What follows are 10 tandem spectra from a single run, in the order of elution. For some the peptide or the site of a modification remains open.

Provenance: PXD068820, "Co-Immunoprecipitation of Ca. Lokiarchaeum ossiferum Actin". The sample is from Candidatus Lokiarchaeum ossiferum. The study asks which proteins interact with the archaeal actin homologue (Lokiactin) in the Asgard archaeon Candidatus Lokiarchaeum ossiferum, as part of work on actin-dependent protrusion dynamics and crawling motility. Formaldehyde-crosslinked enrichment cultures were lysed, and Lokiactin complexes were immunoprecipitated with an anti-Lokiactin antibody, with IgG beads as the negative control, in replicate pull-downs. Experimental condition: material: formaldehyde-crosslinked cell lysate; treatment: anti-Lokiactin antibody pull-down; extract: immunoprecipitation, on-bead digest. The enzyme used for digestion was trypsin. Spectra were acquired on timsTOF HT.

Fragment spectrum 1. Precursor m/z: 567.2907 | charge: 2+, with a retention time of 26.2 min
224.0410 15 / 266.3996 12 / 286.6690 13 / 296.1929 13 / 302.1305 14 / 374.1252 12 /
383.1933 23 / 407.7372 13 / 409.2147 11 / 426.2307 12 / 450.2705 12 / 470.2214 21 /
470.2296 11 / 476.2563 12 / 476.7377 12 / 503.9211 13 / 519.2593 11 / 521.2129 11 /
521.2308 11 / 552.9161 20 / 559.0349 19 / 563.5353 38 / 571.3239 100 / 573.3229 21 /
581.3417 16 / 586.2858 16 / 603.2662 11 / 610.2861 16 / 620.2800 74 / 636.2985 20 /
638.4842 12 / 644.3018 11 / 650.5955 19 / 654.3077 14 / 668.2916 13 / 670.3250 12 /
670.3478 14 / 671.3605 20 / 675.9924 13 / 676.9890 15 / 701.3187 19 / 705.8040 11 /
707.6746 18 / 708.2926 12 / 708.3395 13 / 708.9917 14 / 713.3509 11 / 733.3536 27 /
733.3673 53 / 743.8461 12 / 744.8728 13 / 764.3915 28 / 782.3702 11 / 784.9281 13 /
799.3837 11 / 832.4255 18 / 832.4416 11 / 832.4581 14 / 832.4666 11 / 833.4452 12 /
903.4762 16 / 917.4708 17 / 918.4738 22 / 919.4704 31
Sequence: ETAVIVN[+0.9840]C[+57.0215]AR
Estimated probability: 0.95
Peak identities:
224.0410 15 <none> / 266.3996 12 <none> / 286.6690 13 <none> / 296.1929 13 <none> / 302.1305 14 <b3> / 374.1252 12 <none> /
383.1933 23 <b4-H2O> / 407.7372 13 <none> / 409.2147 11 <none> / 426.2307 12 <none> / 450.2705 12 <none> / 470.2214 21 <none> /
470.2296 11 <none> / 476.2563 12 <none> / 476.7377 12 <none> / 503.9211 13 <none> / 519.2593 11 <none> / 521.2129 11 <y4> /
521.2308 11 <none> / 552.9161 20 <none> / 559.0349 19 <none> / 563.5353 38 <none> / 571.3239 100 <none> / 573.3229 21 <none> /
581.3417 16 <none> / 586.2858 16 <none> / 603.2662 11 <y5-NH3> / 610.2861 16 <none> / 620.2800 74 <y5> / 636.2985 20 <none> /
638.4842 12 <none> / 644.3018 11 <none> / 650.5955 19 <none> / 654.3077 14 <none> / 668.2916 13 <none> / 670.3250 12 <none> /
670.3478 14 <none> / 671.3605 20 <none> / 675.9924 13 <none> / 676.9890 15 <none> / 701.3187 19 <none> / 705.8040 11 <none> /
707.6746 18 <none> / 708.2926 12 <none> / 708.3395 13 <none> / 708.9917 14 <none> / 713.3509 11 <none> / 733.3536 27 <none> /
733.3673 53 <y6> / 743.8461 12 <none> / 744.8728 13 <none> / 764.3915 28 <none> / 782.3702 11 <none> / 784.9281 13 <none> /
799.3837 11 <none> / 832.4255 18 <none> / 832.4416 11 <y7> / 832.4581 14 <none> / 832.4666 11 <none> / 833.4452 12 <none> /
903.4762 16 <y8> / 917.4708 17 <none> / 918.4738 22 <none> / 919.4704 31 <none>

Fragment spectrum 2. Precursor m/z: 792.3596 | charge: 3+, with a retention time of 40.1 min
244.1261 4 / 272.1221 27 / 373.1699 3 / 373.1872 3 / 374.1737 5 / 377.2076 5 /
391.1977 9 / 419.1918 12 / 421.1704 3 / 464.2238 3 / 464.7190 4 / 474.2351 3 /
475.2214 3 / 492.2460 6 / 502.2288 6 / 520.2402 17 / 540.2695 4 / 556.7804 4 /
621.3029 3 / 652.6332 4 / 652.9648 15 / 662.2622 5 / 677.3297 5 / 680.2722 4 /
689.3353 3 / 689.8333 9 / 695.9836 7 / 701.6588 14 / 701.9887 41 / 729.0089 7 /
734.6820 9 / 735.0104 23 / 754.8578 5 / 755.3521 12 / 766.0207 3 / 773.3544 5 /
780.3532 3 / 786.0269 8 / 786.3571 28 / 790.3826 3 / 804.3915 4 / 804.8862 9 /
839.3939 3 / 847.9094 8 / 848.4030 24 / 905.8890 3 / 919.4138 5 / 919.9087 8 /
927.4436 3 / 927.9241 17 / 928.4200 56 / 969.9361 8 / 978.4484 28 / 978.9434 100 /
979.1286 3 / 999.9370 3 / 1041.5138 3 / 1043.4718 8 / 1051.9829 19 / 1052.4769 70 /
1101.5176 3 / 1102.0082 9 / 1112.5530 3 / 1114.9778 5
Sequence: GDVFTC[+57.0215]SVMHEALHNHYTQ[+0.9840]K
Estimated probability: 0.95
Peak identities:
244.1261 4 <a3> / 272.1221 27 <b3> / 373.1699 3 <none> / 373.1872 3 <none> / 374.1737 5 <none> / 377.2076 5 <y3> /
391.1977 9 <a4> / 419.1918 12 <b4> / 421.1704 3 <none> / 464.2238 3 <none> / 464.7190 4 <y7²⁺> / 474.2351 3 <none> /
475.2214 3 <none> / 492.2460 6 <a5> / 502.2288 6 <b5-H2O> / 520.2402 17 <b5> / 540.2695 4 <y4> / 556.7804 4 <y9²⁺> /
621.3029 3 <y10²⁺> / 652.6332 4 <none> / 652.9648 15 <none> / 662.2622 5 <b6-H2O> / 677.3297 5 <y5> / 680.2722 4 <b6> /
689.3353 3 <none> / 689.8333 9 <y11²⁺> / 695.9836 7 <none> / 701.6588 14 <none> / 701.9887 41 <y17³⁺> / 729.0089 7 <none> /
734.6820 9 <none> / 735.0104 23 <y18³⁺> / 754.8578 5 <none> / 755.3521 12 <y12²⁺> / 766.0207 3 <none> / 773.3544 5 <y6-H2O> /
780.3532 3 <none> / 786.0269 8 <none> / 786.3571 28 <prec-H2O³⁺> / 790.3826 3 <none> / 804.3915 4 <none> / 804.8862 9 <y13²⁺> /
839.3939 3 <y14-H2O²⁺> / 847.9094 8 <none> / 848.4030 24 <y14²⁺> / 905.8890 3 <none> / 919.4138 5 <y15-H2O²⁺> / 919.9087 8 <y15-NH3²⁺> /
927.4436 3 <none> / 927.9241 17 <none> / 928.4200 56 <y7> / 969.9361 8 <y16-H2O²⁺> / 978.4484 28 <none> / 978.9434 100 <y16²⁺> /
979.1286 3 <none> / 999.9370 3 <b17²⁺> / 1041.5138 3 <y8> / 1043.4718 8 <y17-H2O²⁺> / 1051.9829 19 <none> / 1052.4769 70 <y17²⁺> /
1101.5176 3 <none> / 1102.0082 9 <y18²⁺> / 1112.5530 3 <y9> / 1114.9778 5 <b19²⁺>

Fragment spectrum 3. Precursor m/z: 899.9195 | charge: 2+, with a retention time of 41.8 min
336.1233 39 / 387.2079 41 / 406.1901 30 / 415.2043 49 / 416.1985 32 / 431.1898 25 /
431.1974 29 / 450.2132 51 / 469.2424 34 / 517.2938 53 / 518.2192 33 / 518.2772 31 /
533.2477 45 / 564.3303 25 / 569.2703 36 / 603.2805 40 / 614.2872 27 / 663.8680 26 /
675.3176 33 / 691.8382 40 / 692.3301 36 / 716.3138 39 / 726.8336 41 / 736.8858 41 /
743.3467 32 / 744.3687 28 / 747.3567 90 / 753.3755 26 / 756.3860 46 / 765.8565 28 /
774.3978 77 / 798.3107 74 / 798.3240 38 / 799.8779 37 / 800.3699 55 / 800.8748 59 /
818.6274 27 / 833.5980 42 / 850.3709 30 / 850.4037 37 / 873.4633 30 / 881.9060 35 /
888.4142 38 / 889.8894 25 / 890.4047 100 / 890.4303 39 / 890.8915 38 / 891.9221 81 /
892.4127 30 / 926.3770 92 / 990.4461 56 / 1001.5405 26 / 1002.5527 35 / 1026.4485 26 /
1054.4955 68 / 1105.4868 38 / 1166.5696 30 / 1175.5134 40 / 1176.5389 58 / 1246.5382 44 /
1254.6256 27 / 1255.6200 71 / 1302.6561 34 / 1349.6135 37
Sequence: VTQGTTSVVQSFNRGDC
Estimated probability: 0.70
Peak identities:
336.1233 39 <none> / 387.2079 41 <none> / 406.1901 30 <none> / 415.2043 49 <none> / 416.1985 32 <none> / 431.1898 25 <none> /
431.1974 29 <none> / 450.2132 51 <none> / 469.2424 34 <b5-H2O> / 517.2938 53 <none> / 518.2192 33 <none> / 518.2772 31 <none> /
533.2477 45 <none> / 564.3303 25 <none> / 569.2703 36 <none> / 603.2805 40 <none> / 614.2872 27 <none> / 663.8680 26 <none> /
675.3176 33 <b7> / 691.8382 40 <none> / 692.3301 36 <none> / 716.3138 39 <none> / 726.8336 41 <y14-H2O²⁺> / 736.8858 41 <none> /
743.3467 32 <none> / 744.3687 28 <none> / 747.3567 90 <none> / 753.3755 26 <b14²⁺> / 756.3860 46 <b8-H2O> / 765.8565 28 <none> /
774.3978 77 <b8> / 798.3107 74 <none> / 798.3240 38 <y7> / 799.8779 37 <y15²⁺> / 800.3699 55 <none> / 800.8748 59 <none> /
818.6274 27 <none> / 833.5980 42 <none> / 850.3709 30 <none> / 850.4037 37 <y16²⁺> / 873.4633 30 <b9> / 881.9060 35 <none> /
888.4142 38 <none> / 889.8894 25 <none> / 890.4047 100 <none> / 890.4303 39 <none> / 890.8915 38 <none> / 891.9221 81 <none> /
892.4127 30 <none> / 926.3770 92 <y8> / 990.4461 56 <none> / 1001.5405 26 <b10> / 1002.5527 35 <none> / 1026.4485 26 <none> /
1054.4955 68 <none> / 1105.4868 38 <none> / 1166.5696 30 <none> / 1175.5134 40 <none> / 1176.5389 58 <none> / 1246.5382 44 <none> /
1254.6256 27 <none> / 1255.6200 71 <none> / 1302.6561 34 <none> / 1349.6135 37 <none>

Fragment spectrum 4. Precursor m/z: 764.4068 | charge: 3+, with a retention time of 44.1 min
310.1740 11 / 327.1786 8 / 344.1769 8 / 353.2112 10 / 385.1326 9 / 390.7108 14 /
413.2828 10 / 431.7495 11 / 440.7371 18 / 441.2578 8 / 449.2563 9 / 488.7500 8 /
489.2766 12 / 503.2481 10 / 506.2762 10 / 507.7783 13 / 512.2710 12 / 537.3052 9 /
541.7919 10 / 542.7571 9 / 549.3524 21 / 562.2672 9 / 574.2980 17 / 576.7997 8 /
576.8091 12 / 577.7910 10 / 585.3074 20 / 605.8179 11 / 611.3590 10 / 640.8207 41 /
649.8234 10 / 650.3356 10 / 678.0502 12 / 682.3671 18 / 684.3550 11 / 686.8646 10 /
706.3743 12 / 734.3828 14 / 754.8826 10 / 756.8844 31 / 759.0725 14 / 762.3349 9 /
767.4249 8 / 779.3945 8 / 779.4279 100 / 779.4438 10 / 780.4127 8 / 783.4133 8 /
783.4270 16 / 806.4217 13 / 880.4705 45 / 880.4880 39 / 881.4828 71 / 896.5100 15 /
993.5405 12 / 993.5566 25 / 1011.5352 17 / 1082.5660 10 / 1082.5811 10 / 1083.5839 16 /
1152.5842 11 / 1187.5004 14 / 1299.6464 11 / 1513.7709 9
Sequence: VTEKPEVIDASELTPAVTTYK
Estimated probability: 0.99
Peak identities:
310.1740 11 <y2> / 327.1786 8 <none> / 344.1769 8 <none> / 353.2112 10 <none> / 385.1326 9 <none> / 390.7108 14 <none> /
413.2828 10 <none> / 431.7495 11 <none> / 440.7371 18 <y8²⁺> / 441.2578 8 <none> / 449.2563 9 <none> / 488.7500 8 <none> /
489.2766 12 <none> / 503.2481 10 <none> / 506.2762 10 <b9²⁺> / 507.7783 13 <none> / 512.2710 12 <y4> / 537.3052 9 <b5-H2O> /
541.7919 10 <b10²⁺> / 542.7571 9 <none> / 549.3524 21 <none> / 562.2672 9 <none> / 574.2980 17 <none> / 576.7997 8 <b11-NH3²⁺> /
576.8091 12 <none> / 577.7910 10 <none> / 585.3074 20 <b11²⁺> / 605.8179 11 <none> / 611.3590 10 <none> / 640.8207 41 <b12-H2O²⁺> /
649.8234 10 <b12²⁺> / 650.3356 10 <none> / 678.0502 12 <none> / 682.3671 18 <y6> / 684.3550 11 <b6> / 686.8646 10 <none> /
706.3743 12 <b13²⁺> / 734.3828 14 <none> / 754.8826 10 <y14²⁺> / 756.8844 31 <b14²⁺> / 759.0725 14 <none> / 762.3349 9 <none> /
767.4249 8 <none> / 779.3945 8 <none> / 779.4279 100 <y7> / 779.4438 10 <none> / 780.4127 8 <none> / 783.4133 8 <none> /
783.4270 16 <b7> / 806.4217 13 <none> / 880.4705 45 <y8> / 880.4880 39 <none> / 881.4828 71 <b17-H2O²⁺> / 896.5100 15 <b8> /
993.5405 12 <b9-H2O> / 993.5566 25 <y9> / 1011.5352 17 <b9> / 1082.5660 10 <b10> / 1082.5811 10 <none> / 1083.5839 16 <none> /
1152.5842 11 <b11-NH3> / 1187.5004 14 <none> / 1299.6464 11 <none> / 1513.7709 9 <none>

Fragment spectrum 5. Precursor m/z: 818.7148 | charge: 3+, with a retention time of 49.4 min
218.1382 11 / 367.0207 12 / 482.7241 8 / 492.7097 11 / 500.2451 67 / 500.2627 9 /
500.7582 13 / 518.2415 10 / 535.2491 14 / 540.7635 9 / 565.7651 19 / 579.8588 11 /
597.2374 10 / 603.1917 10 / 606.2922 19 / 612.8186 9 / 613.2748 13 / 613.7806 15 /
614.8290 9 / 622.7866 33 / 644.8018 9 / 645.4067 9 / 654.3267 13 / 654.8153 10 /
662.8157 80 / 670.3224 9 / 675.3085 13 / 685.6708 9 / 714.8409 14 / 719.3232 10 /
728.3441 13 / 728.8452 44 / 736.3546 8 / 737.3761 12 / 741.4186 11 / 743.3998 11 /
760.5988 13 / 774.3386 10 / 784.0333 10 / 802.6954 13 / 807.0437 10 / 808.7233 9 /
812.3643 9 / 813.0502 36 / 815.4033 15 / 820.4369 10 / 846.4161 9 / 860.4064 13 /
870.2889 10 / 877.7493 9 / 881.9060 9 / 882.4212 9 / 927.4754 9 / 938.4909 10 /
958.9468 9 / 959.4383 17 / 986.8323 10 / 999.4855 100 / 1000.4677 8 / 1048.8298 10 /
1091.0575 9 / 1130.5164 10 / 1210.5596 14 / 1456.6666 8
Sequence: EQQNAFHEILNMPNLNEEQR
Estimated probability: 0.35
Peak identities:
218.1382 11 <none> / 367.0207 12 <none> / 482.7241 8 <none> / 492.7097 11 <b8²⁺> / 500.2451 67 <y8²⁺> / 500.2627 9 <none> /
500.7582 13 <none> / 518.2415 10 <none> / 535.2491 14 <none> / 540.7635 9 <none> / 565.7651 19 <y9²⁺> / 579.8588 11 <none> /
597.2374 10 <none> / 603.1917 10 <none> / 606.2922 19 <none> / 612.8186 9 <none> / 613.2748 13 <none> / 613.7806 15 <y10-H2O²⁺> /
614.8290 9 <none> / 622.7866 33 <y10²⁺> / 644.8018 9 <none> / 645.4067 9 <none> / 654.3267 13 <none> / 654.8153 10 <none> /
662.8157 80 <b11²⁺> / 670.3224 9 <y11-H2O²⁺> / 675.3085 13 <y5> / 685.6708 9 <none> / 714.8409 14 <none> / 719.3232 10 <b12-H2O²⁺> /
728.3441 13 <b12²⁺> / 728.8452 44 <none> / 736.3546 8 <none> / 737.3761 12 <none> / 741.4186 11 <none> / 743.3998 11 <none> /
760.5988 13 <none> / 774.3386 10 <none> / 784.0333 10 <none> / 802.6954 13 <none> / 807.0437 10 <none> / 808.7233 9 <none> /
812.3643 9 <none> / 813.0502 36 <prec-NH3³⁺> / 815.4033 15 <none> / 820.4369 10 <none> / 846.4161 9 <none> / 860.4064 13 <y14-NH3²⁺> /
870.2889 10 <none> / 877.7493 9 <none> / 881.9060 9 <b15-NH3²⁺> / 882.4212 9 <none> / 927.4754 9 <none> / 938.4909 10 <none> /
958.9468 9 <none> / 959.4383 17 <none> / 986.8323 10 <none> / 999.4855 100 <y8> / 1000.4677 8 <none> / 1048.8298 10 <none> /
1091.0575 9 <none> / 1130.5164 10 <y9> / 1210.5596 14 <none> / 1456.6666 8 <none>

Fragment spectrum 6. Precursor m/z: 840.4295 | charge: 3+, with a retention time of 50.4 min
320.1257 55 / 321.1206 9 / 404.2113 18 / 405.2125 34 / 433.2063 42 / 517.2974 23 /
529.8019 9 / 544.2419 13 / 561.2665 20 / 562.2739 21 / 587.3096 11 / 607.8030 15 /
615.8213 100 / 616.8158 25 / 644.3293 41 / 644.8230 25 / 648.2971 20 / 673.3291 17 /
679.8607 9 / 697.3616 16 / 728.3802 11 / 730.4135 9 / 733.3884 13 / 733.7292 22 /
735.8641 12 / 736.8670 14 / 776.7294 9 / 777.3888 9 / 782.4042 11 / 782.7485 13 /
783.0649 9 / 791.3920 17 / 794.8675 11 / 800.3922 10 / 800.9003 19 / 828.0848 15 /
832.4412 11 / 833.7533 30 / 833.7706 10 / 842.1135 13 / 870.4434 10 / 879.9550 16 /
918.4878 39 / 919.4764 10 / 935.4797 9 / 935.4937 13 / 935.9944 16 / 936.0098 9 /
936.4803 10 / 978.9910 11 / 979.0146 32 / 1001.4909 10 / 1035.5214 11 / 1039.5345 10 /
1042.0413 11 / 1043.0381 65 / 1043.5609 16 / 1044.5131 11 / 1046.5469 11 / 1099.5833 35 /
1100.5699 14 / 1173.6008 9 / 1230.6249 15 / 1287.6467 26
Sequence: VRGDAGSIASDFLGDRAHSVIM[+15.9949]TK
Estimated probability: 0.30
Peak identities:
320.1257 55 <none> / 321.1206 9 <none> / 404.2113 18 <none> / 405.2125 34 <b9-H2O²⁺> / 433.2063 42 <none> / 517.2974 23 <none> /
529.8019 9 <y9²⁺> / 544.2419 13 <none> / 561.2665 20 <none> / 562.2739 21 <none> / 587.3096 11 <y10²⁺> / 607.8030 15 <none> /
615.8213 100 <y11²⁺> / 616.8158 25 <none> / 644.3293 41 <none> / 644.8230 25 <none> / 648.2971 20 <none> / 673.3291 17 <none> /
679.8607 9 <none> / 697.3616 16 <none> / 728.3802 11 <none> / 730.4135 9 <none> / 733.3884 13 <none> / 733.7292 22 <none> /
735.8641 12 <none> / 736.8670 14 <none> / 776.7294 9 <none> / 777.3888 9 <none> / 782.4042 11 <none> / 782.7485 13 <none> /
783.0649 9 <none> / 791.3920 17 <none> / 794.8675 11 <none> / 800.3922 10 <b16-H2O²⁺> / 800.9003 19 <b16-NH3²⁺> / 828.0848 15 <none> /
832.4412 11 <none> / 833.7533 30 <none> / 833.7706 10 <none> / 842.1135 13 <none> / 870.4434 10 <none> / 879.9550 16 <none> /
918.4878 39 <none> / 919.4764 10 <none> / 935.4797 9 <none> / 935.4937 13 <none> / 935.9944 16 <none> / 936.0098 9 <none> /
936.4803 10 <none> / 978.9910 11 <none> / 979.0146 32 <none> / 1001.4909 10 <none> / 1035.5214 11 <none> / 1039.5345 10 <none> /
1042.0413 11 <none> / 1043.0381 65 <none> / 1043.5609 16 <none> / 1044.5131 11 <none> / 1046.5469 11 <y20²⁺> / 1099.5833 35 <none> /
1100.5699 14 <none> / 1173.6008 9 <y10> / 1230.6249 15 <y11> / 1287.6467 26 <none>

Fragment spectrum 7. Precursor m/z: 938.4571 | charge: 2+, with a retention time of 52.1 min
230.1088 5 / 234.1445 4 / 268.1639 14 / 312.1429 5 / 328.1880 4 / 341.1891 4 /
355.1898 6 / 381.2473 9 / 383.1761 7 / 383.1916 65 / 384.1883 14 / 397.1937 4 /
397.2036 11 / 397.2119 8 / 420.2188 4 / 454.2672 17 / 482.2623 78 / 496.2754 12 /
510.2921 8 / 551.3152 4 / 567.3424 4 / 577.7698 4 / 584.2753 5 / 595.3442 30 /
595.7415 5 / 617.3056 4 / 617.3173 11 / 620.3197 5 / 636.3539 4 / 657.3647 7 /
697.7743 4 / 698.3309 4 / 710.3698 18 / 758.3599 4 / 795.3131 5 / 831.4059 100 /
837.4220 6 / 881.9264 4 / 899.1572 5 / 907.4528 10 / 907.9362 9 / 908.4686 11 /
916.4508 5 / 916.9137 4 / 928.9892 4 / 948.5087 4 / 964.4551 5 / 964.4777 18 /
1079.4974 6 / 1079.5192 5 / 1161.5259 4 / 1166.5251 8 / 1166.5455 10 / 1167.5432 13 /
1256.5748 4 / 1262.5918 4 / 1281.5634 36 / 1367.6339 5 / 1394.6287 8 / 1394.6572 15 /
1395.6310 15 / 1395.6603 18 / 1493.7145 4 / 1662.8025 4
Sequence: no peptide assigned

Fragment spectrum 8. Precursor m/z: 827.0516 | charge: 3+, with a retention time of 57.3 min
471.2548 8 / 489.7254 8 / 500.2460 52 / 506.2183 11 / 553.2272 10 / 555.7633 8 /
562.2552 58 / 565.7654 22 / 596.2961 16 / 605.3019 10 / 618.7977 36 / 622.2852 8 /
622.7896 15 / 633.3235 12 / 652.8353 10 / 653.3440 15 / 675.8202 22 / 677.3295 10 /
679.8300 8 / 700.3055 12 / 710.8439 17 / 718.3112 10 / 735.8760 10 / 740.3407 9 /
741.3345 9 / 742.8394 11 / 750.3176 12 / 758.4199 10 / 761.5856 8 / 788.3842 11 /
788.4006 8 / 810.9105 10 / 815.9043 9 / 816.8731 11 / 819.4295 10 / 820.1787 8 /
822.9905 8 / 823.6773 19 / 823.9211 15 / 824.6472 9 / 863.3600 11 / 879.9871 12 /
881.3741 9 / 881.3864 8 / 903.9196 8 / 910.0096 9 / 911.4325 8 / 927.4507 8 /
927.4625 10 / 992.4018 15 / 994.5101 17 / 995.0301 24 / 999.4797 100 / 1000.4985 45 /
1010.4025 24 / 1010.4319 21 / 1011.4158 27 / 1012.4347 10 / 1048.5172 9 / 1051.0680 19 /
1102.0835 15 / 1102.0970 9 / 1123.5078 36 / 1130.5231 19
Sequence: EQQNAFYEILN[-17.0265]M[+15.9949]PNLNEEQR
Estimated probability: 0.40
Peak identities:
471.2548 8 <none> / 489.7254 8 <none> / 500.2460 52 <y8²⁺> / 506.2183 11 <none> / 553.2272 10 <b5-H2O> / 555.7633 8 <none> /
562.2552 58 <none> / 565.7654 22 <none> / 596.2961 16 <none> / 605.3019 10 <none> / 618.7977 36 <none> / 622.2852 8 <none> /
622.7896 15 <none> / 633.3235 12 <none> / 652.8353 10 <none> / 653.3440 15 <none> / 675.8202 22 <none> / 677.3295 10 <none> /
679.8300 8 <none> / 700.3055 12 <b6-H2O> / 710.8439 17 <none> / 718.3112 10 <b6> / 735.8760 10 <none> / 740.3407 9 <none> /
741.3345 9 <none> / 742.8394 11 <none> / 750.3176 12 <none> / 758.4199 10 <none> / 761.5856 8 <none> / 788.3842 11 <y6> /
788.4006 8 <none> / 810.9105 10 <none> / 815.9043 9 <none> / 816.8731 11 <none> / 819.4295 10 <none> / 820.1787 8 <none> /
822.9905 8 <none> / 823.6773 19 <none> / 823.9211 15 <none> / 824.6472 9 <none> / 863.3600 11 <b7-H2O> / 879.9871 12 <none> /
881.3741 9 <b7> / 881.3864 8 <none> / 903.9196 8 <none> / 910.0096 9 <none> / 911.4325 8 <none> / 927.4507 8 <none> /
927.4625 10 <none> / 992.4018 15 <b8-H2O> / 994.5101 17 <none> / 995.0301 24 <none> / 999.4797 100 <y8> / 1000.4985 45 <none> /
1010.4025 24 <none> / 1010.4319 21 <none> / 1011.4158 27 <none> / 1012.4347 10 <none> / 1048.5172 9 <none> / 1051.0680 19 <none> /
1102.0835 15 <none> / 1102.0970 9 <none> / 1123.5078 36 <b9> / 1130.5231 19 <none>

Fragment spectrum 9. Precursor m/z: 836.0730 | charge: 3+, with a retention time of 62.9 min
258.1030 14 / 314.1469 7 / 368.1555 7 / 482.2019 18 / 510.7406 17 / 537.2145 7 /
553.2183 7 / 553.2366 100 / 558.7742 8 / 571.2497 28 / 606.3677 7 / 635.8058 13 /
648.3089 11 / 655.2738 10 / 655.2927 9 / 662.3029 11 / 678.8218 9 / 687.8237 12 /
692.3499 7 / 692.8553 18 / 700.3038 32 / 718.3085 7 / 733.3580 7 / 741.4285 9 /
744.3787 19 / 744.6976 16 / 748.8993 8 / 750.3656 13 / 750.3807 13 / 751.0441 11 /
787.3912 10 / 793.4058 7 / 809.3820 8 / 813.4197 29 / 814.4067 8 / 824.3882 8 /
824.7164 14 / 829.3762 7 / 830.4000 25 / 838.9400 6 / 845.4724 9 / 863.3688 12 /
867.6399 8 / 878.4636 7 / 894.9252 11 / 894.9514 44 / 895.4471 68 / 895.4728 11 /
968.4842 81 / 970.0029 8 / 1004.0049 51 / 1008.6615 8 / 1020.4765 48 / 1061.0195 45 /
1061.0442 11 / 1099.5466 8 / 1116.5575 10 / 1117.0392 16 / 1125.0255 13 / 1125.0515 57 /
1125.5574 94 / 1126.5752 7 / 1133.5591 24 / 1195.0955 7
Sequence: EQQNAFYEILHLPNFTEEQR
Estimated probability: 0.75
Peak identities:
258.1030 14 <none> / 314.1469 7 <internal-QNA> / 368.1555 7 <b3-H2O> / 482.2019 18 <b4-H2O> / 510.7406 17 <y8²⁺> / 537.2145 7 <none> /
553.2183 7 <none> / 553.2366 100 <b5-H2O> / 558.7742 8 <y9-NH3²⁺> / 571.2497 28 <b5> / 606.3677 7 <none> / 635.8058 13 <y10²⁺> /
648.3089 11 <none> / 655.2738 10 <none> / 655.2927 9 <none> / 662.3029 11 <y5> / 678.8218 9 <b11-NH3²⁺> / 687.8237 12 <none> /
692.3499 7 <y11²⁺> / 692.8553 18 <none> / 700.3038 32 <b6-H2O> / 718.3085 7 <b6> / 733.3580 7 <none> / 741.4285 9 <none> /
744.3787 19 <none> / 744.6976 16 <none> / 748.8993 8 <y12²⁺> / 750.3656 13 <none> / 750.3807 13 <none> / 751.0441 11 <none> /
787.3912 10 <none> / 793.4058 7 <none> / 809.3820 8 <y6> / 813.4197 29 <y13²⁺> / 814.4067 8 <none> / 824.3882 8 <none> /
824.7164 14 <none> / 829.3762 7 <none> / 830.4000 25 <prec-NH3³⁺> / 838.9400 6 <none> / 845.4724 9 <none> / 863.3688 12 <b7-H2O> /
867.6399 8 <none> / 878.4636 7 <none> / 894.9252 11 <none> / 894.9514 44 <y14²⁺> / 895.4471 68 <y14²⁺ 13C> / 895.4728 11 <none> /
968.4842 81 <y15²⁺> / 970.0029 8 <none> / 1004.0049 51 <y16²⁺> / 1008.6615 8 <none> / 1020.4765 48 <y8> / 1061.0195 45 <y17²⁺> /
1061.0442 11 <none> / 1099.5466 8 <none> / 1116.5575 10 <y18-NH3²⁺> / 1117.0392 16 <none> / 1125.0255 13 <none> / 1125.0515 57 <y18²⁺> /
1125.5574 94 <y18²⁺ 13C> / 1126.5752 7 <none> / 1133.5591 24 <y9> / 1195.0955 7 <none>

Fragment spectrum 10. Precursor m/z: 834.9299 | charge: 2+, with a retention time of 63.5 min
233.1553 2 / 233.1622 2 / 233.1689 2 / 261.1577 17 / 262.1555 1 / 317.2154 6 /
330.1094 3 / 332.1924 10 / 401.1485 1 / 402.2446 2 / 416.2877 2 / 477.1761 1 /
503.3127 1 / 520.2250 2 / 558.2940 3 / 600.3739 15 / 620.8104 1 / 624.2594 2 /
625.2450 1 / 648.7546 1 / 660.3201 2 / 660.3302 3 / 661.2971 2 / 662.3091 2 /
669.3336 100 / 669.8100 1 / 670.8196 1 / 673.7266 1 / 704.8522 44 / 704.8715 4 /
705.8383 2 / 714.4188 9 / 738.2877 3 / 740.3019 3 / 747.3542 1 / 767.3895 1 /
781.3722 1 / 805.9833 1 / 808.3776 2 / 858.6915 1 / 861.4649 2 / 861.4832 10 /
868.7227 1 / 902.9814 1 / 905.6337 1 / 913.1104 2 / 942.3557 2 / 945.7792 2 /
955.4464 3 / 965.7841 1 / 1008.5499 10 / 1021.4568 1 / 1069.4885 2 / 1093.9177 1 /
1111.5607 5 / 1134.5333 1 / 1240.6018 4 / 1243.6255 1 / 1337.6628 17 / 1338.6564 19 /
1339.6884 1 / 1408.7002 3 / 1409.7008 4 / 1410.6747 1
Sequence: FLAPECFFNPSVIGK
Estimated probability: 0.99
Peak identities:
233.1553 2 <none> / 233.1622 2 <a2> / 233.1689 2 <none> / 261.1577 17 <b2> / 262.1555 1 <none> / 317.2154 6 <y3> /
330.1094 3 <none> / 332.1924 10 <b3> / 401.1485 1 <internal-APEC> / 402.2446 2 <none> / 416.2877 2 <y4> / 477.1761 1 <none> /
503.3127 1 <y5> / 520.2250 2 <none> / 558.2940 3 <b5> / 600.3739 15 <y6> / 620.8104 1 <y11²⁺> / 624.2594 2 <none> /
625.2450 1 <none> / 648.7546 1 <none> / 660.3201 2 <none> / 660.3302 3 <y12-H2O²⁺> / 661.2971 2 <b6> / 662.3091 2 <none> /
669.3336 100 <y12²⁺> / 669.8100 1 <none> / 670.8196 1 <none> / 673.7266 1 <none> / 704.8522 44 <y13²⁺> / 704.8715 4 <none> /
705.8383 2 <none> / 714.4188 9 <y7> / 738.2877 3 <none> / 740.3019 3 <none> / 747.3542 1 <none> / 767.3895 1 <none> /
781.3722 1 <none> / 805.9833 1 <none> / 808.3776 2 <b7> / 858.6915 1 <none> / 861.4649 2 <none> / 861.4832 10 <y8> /
868.7227 1 <none> / 902.9814 1 <none> / 905.6337 1 <none> / 913.1104 2 <none> / 942.3557 2 <none> / 945.7792 2 <none> /
955.4464 3 <b8> / 965.7841 1 <none> / 1008.5499 10 <y9> / 1021.4568 1 <none> / 1069.4885 2 <b9> / 1093.9177 1 <none> /
1111.5607 5 <y10> / 1134.5333 1 <none> / 1240.6018 4 <y11> / 1243.6255 1 <none> / 1337.6628 17 <y12> / 1338.6564 19 <y12 13C> /
1339.6884 1 <none> / 1408.7002 3 <y13> / 1409.7008 4 <y13 13C> / 1410.6747 1 <none>